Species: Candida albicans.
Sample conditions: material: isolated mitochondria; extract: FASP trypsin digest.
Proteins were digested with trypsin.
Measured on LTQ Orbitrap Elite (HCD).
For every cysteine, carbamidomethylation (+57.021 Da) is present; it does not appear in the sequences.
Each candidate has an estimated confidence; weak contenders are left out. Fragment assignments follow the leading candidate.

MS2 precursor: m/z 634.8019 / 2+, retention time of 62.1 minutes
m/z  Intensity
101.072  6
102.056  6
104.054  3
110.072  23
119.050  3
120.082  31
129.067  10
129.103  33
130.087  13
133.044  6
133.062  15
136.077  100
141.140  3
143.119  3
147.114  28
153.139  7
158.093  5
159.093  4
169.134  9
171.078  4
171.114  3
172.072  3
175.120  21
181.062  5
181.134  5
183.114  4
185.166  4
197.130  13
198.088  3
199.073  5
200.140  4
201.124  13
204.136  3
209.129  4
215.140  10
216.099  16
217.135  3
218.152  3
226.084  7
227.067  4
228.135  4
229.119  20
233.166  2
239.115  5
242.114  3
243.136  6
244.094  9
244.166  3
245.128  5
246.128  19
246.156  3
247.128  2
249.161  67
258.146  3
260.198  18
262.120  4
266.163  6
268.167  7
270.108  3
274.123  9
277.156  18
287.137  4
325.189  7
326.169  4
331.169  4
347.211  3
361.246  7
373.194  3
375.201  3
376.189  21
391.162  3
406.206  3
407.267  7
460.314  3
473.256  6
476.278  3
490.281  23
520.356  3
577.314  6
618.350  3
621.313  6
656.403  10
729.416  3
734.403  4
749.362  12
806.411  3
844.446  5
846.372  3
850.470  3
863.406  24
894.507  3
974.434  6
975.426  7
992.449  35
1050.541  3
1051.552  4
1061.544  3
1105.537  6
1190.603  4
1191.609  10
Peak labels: 136.08 = immonium Y, 249.16 = a2, 992.45 = y9, 120.08 = immonium F, 863.41 = y8, 490.28 = y4, 175.12 = y1, 277.16 = b2, 749.36 = y7, 215.14 = internal LE-CO, 244.09 = internal EN, 975.43 = y9-NH3, 226.08 = internal EN-H2O, 102.06 = immonium E, 974.43 = y9-H2O, 473.26 = y4-NH3, 243.14 = internal LE, 1105.54 = y10, 577.31 = y5, 245.13 = internal PF, 158.09 = y1-NH3, 246.16 = y2, 242.11 = internal GSP, 217.14 = internal PF-CO, 846.37 = y8-NH3
Interpretation: YLENDGSPFAR
Reliability: confident
Molecular formula: C56H81N15O19
Monoisotopic mass: 1267.5833 Da
Error: +4.7 ppm
Share of listed intensity explained: 45%
Bond coverage: 8 of 10
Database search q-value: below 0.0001
Protein match: 3-hydroxyisobutyryl-CoA hydrolase (EHD3, Q5AI24)
Protein positions: 301-311
Species: Candida albicans
Order not fixed by the main ion series: D5-G6, P8-F9
Probably co-isolated: TNAENEFVTIK [z=2] - 147.11 = y1, 216.10 = b2, 260.20 = y2, 287.14 = b3, 361.25 = y3, 460.31 = y4, 850.47 = y7